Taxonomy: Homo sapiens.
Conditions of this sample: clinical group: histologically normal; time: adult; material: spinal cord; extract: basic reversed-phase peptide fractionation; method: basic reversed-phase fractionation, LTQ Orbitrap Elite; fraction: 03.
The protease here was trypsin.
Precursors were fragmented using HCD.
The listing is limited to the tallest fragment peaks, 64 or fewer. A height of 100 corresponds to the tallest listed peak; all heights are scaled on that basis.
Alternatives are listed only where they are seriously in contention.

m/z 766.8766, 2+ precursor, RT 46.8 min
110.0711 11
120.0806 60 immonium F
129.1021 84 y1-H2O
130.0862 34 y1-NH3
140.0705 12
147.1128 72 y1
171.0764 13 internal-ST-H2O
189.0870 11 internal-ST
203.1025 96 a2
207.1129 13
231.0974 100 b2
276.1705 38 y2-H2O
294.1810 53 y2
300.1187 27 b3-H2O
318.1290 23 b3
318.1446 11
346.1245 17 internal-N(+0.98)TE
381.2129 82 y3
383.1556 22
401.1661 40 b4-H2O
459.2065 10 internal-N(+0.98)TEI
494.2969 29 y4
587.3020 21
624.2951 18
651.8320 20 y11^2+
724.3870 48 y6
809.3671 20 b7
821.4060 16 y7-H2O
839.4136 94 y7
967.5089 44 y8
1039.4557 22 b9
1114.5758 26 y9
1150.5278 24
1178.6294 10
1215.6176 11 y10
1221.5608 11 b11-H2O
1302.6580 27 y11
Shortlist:
1. TESTFKN(+0.98)TEISFK (99%)
Modified residues: deamidation on N7
Calculated monoisotopic mass: 1531.7406 Da
Mass error: -1.3 ppm
Explained intensity: 89%
Backbone bonds with an ion: 10 of 12
From protein: Myelin P2 protein (PMP2, P02689)
Residues: 54-66
Protein's organism: Homo sapiens
Observed mass: 1531.739 Da
Order taken from the database: T1-E2, T8-E9